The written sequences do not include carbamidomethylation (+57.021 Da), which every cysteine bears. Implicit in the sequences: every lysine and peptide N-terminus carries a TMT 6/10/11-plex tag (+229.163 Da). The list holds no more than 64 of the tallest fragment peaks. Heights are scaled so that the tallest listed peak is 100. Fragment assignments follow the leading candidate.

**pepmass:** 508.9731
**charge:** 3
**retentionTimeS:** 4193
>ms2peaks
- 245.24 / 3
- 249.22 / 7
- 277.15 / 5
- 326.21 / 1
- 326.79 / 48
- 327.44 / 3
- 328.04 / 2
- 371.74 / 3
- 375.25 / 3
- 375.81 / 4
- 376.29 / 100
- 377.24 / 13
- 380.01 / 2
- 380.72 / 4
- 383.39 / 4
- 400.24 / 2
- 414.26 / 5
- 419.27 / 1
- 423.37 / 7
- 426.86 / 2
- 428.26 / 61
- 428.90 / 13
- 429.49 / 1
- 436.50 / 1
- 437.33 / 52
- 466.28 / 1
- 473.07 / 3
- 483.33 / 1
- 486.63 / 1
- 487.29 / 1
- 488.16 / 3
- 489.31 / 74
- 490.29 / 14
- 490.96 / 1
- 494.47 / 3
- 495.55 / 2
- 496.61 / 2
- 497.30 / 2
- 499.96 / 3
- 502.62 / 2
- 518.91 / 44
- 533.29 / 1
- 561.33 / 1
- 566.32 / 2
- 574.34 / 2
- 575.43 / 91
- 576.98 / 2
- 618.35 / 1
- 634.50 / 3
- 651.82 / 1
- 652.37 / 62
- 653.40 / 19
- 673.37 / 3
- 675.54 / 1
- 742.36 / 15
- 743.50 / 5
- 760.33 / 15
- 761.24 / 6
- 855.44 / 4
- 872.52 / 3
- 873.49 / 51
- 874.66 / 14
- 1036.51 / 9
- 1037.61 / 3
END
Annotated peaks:
376.29,y(1)
489.31,y(2)
245.24,y(2)++
652.37,y(3)
326.79,y(3)++
383.39,y(4)++
400.24,b(2)
673.37,b(5)
760.33,b(6)
380.72,b(6)++
873.49,b(7)
437.33,b(7)++
1036.51,b(8)
518.91,b(8)++
575.43,b(9)++
742.36,b(6)-H2O
371.74,b(6)-H2O++
855.44,b(7)-H2O
428.26,b(7)-H2O++
566.32,b(9)-H2O++
377.24,y(1) isotope
490.29,y(2) isotope
653.40,y(3) isotope
743.50,b(6)-H2O isotope
761.24,b(6) isotope
874.66,b(7) isotope
1037.61,b(8) isotope
Hits:
* VATGDSIYIK: confident, 99%
Modifications: only the fixed ones
Molecular formula: C64[13C]8H119N13[15N]2O20
Error: +0.6 ppm
Intensity explained: 88%
Cleavages seen: 6 of 9
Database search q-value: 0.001
Order not fixed by the main ion series: V1-A2, T3-D5

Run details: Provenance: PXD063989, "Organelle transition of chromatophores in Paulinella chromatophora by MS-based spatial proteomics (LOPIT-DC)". Taxonomy: Paulinella chromatophora. Conditions of this sample: material: cells; channels: 10 differential centrifugation fractions plus whole cell lysate. The sample was digested using trypsin. Instrument: Orbitrap Fusion Lumos, CID. Fragment tolerance: 0.5 m/z.